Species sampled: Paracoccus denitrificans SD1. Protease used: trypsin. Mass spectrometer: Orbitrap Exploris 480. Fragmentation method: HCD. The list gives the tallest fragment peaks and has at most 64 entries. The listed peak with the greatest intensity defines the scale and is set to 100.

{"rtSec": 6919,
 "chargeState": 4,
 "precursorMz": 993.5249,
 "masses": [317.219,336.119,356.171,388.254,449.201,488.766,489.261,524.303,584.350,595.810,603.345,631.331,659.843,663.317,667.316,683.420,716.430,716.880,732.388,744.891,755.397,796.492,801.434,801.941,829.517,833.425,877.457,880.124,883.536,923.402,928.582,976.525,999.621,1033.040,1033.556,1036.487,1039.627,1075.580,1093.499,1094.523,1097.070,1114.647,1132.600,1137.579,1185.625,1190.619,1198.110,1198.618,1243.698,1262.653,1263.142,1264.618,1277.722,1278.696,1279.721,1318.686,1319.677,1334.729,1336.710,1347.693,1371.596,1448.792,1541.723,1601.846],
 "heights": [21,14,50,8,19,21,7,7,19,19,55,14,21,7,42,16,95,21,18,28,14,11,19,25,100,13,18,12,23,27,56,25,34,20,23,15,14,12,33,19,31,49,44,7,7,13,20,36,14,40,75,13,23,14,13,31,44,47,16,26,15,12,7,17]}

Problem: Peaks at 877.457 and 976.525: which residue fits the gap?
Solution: The spacing of 99.068 matches valine (V), whose residue mass is 99.068.

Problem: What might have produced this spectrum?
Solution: AHFPDVPLVVDAGIGLPSHAAQAMELGYDAVLLNTAVAK 99%

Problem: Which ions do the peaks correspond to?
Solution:
317.219: y3
388.254: y4
603.345: y6
716.430: y7
829.517: y8
928.582: y9
999.621: y10
1114.647: y11
1277.722: y12
1334.729: y13
1185.625: y23^2
356.171: b3
667.316: b6
877.457: b8
976.525: b9
488.766: b9^2
1075.580: b10
1190.619: b11
595.810: b11^2
631.331: b12^2
1318.686: b13
659.843: b13^2
744.891: b15^2
1601.846: b16
801.434: b16^2
1033.040: b21^2
1097.070: b22^2
1132.600: b23^2
755.397: b23^3
1198.110: b24^2
1262.653: b25^2
1347.693: b27^2
336.119: int. GYD
449.201: int. LGYD
801.941: b16^2 13C
1198.618: b24^2 13C

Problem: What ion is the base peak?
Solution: The annotation at m/z 829.517 is y8, which stands for the last 8 residues (LLNTAVAK), charge 1+.

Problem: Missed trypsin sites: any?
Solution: Missed cleavages: none.

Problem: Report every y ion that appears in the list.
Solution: y3, y4, y6, y7, y8, y9, y10, y11, y12, y13 and y23.